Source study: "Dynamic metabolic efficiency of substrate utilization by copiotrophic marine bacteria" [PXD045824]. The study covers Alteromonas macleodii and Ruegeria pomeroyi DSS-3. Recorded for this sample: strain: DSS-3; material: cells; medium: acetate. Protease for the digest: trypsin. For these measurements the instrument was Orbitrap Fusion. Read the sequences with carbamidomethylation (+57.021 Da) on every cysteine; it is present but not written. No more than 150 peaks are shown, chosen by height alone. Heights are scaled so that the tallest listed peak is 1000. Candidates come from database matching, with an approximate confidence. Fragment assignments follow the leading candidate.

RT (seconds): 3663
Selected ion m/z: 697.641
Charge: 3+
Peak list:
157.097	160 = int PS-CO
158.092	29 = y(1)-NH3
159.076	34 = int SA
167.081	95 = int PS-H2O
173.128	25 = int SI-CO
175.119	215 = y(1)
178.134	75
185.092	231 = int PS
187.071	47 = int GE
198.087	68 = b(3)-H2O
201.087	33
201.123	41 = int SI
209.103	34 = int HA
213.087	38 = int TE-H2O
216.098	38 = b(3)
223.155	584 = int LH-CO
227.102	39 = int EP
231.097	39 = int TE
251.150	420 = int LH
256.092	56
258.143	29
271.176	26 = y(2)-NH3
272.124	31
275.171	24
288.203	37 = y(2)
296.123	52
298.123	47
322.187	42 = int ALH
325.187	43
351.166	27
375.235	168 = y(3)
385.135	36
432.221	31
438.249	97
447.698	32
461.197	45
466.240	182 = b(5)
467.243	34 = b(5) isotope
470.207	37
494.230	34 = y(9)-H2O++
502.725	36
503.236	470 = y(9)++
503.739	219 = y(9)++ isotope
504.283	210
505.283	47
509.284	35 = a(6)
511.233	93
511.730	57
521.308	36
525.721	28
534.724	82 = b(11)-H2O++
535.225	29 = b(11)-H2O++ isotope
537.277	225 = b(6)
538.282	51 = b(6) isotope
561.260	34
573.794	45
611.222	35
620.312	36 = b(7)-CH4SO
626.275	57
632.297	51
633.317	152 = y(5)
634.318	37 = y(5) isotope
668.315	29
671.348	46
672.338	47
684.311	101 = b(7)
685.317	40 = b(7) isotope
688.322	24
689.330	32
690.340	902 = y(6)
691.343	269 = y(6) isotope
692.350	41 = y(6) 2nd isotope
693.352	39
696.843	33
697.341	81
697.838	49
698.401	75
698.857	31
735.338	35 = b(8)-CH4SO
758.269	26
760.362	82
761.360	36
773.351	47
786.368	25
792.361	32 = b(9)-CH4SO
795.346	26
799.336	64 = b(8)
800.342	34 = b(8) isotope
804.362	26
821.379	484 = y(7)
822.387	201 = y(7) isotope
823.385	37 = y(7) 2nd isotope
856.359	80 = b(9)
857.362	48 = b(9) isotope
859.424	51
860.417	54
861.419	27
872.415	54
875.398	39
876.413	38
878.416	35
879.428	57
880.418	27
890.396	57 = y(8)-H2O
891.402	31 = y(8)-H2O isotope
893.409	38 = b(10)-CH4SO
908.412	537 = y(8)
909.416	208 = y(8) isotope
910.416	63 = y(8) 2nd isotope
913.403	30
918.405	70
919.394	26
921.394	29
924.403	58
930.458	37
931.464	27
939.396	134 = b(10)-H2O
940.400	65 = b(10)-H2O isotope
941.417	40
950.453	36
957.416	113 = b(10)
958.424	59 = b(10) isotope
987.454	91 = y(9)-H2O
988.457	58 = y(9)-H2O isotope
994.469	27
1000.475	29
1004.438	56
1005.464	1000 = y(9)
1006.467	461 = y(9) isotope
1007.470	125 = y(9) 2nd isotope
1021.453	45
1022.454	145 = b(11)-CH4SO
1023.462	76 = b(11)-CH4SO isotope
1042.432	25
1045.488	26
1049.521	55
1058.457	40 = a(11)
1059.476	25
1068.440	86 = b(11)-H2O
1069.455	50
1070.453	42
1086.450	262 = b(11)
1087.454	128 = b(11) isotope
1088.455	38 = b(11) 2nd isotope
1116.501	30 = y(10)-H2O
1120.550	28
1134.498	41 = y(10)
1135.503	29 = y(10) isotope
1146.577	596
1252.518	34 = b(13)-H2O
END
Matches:
1) GSALHAM[Oxidation]N[Deamidated]GTEPSMGEESIR - 99%
Modified residues: oxidation on M7 and deamidation on N8 | Calculated monoisotopic mass: 2089.9045 Da | Organism: Ruegeria pomeroyi | Observed mass: 2089.901 Da | Order not fixed by the main ion series: G1-A3, L4-H5